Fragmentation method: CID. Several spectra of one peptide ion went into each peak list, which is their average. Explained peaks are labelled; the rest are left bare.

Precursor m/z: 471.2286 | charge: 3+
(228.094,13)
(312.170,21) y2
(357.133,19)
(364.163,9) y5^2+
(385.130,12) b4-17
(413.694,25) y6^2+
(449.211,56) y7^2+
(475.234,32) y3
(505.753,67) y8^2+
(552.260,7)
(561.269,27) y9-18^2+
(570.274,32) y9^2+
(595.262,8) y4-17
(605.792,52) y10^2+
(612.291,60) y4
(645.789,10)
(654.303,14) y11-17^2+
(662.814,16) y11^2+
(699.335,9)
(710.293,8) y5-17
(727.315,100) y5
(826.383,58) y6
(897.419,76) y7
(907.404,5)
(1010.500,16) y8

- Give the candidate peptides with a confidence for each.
  SNAEIAVDHYHR
P(correct): 99%
Other contenders: none found